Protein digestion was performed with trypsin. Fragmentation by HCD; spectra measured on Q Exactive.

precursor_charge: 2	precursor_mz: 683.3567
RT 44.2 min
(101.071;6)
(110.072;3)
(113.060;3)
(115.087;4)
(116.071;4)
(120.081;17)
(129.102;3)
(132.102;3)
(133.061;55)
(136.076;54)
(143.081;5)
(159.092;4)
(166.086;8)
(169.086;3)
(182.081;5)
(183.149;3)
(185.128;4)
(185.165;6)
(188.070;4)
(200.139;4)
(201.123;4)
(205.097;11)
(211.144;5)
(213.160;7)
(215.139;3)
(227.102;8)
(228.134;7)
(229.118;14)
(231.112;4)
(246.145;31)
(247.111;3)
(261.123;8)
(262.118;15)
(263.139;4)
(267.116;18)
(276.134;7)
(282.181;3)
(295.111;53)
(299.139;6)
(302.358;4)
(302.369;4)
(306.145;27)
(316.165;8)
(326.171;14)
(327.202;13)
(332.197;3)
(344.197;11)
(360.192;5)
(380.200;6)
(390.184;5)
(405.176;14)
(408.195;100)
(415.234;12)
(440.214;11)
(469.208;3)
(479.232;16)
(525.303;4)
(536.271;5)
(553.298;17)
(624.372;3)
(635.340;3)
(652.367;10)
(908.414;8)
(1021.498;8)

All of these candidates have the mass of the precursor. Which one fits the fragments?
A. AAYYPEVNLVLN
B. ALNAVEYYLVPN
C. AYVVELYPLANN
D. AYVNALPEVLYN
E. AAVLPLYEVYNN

Answer: A
Ion types: b and y; matched: 7 for A, 2 for B, 1 for C, 1 for D and 2 for E.

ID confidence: 99%
Annotation:
- 133.061: y1
- 136.076: immonium Y
- 246.145: y2
- 306.145: b3
- 553.298: internal PEVNL
- 326.171: internal PEV
- 229.118: y2-NH3
- 327.202: y3-H2O
- 440.214: internal PEVN
- 652.367: internal PEVNLV
- 908.414: b8
- 1021.498: b9
- 228.134: y2-H2O
- 143.081: b2
- 115.087: a2
- 469.208: b4